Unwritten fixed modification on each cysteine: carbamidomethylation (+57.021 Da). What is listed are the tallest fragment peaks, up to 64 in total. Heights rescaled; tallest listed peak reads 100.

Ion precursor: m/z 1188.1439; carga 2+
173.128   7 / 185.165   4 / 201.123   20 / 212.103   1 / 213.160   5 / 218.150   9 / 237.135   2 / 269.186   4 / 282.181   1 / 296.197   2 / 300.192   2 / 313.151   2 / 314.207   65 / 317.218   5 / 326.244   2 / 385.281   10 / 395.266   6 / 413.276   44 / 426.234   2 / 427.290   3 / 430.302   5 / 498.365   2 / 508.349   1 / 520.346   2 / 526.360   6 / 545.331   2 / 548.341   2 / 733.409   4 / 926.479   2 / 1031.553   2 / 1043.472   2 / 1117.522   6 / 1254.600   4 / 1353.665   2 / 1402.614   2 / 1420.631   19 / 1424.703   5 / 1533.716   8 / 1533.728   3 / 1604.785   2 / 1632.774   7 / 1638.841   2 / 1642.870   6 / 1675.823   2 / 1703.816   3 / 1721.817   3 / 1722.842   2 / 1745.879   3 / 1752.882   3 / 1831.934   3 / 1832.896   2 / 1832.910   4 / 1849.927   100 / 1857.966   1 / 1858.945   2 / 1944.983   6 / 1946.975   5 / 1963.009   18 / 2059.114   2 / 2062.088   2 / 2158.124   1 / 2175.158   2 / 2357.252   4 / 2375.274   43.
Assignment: SLLVIPNTLAVNAAQDSTDLVAK with a sodium ion in place of a proton (+21.982 Da) (unlocalised)
Reliability: 0.90
Taxon: Mus musculus
Neutral mass: 2374.273 Da
Peak identities: y18+ at 1849.927 | b3+ at 314.207 | b4+ at 413.276 | parent+ at 2375.274 | b2+ at 201.123 | y19+ at 1963.009 | a4+ at 385.281 | y2+ at 218.150 | a2+ at 173.128 | b4-H2O+ at 395.266 | y19-H2O+ at 1944.983 | b16+ at 1642.870 | b5+ at 526.360 | y14+ at 1424.703 | int LV at 213.160 | y4+ at 430.302 | y3+ at 317.218 | int LV-CO at 185.165 | y12+ at 1254.600 | y7+ at 733.409 | y17+ at 1752.882 | y18-H2O+ at 1831.934 | y18-NH3+ at 1832.896 | int PNT at 313.151 | a5+ at 498.365 | b3-H2O+ at 296.197 | y13+ at 1353.665 | int IPNT at 426.234 | y21+ at 2175.158 | y20+ at 2062.088 | y5+ at 545.331 | int LLV at 326.244 | y16+ at 1638.841 | y3-NH3+ at 300.192 | y20++ at 1031.553 | b5-H2O+ at 508.349 | int PN at 212.103 | b21+ at 2158.124

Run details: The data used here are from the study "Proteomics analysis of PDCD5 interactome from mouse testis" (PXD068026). Sample: Mus musculus. Sample details: material: testis; genotype: wild type; extract: PDCD5 immunoprecipitate. Enzyme: trypsin. Source instrument: Q Exactive Plus. Fragment m/z values are singly charged equivalents where a charge could be assigned, and as recorded otherwise.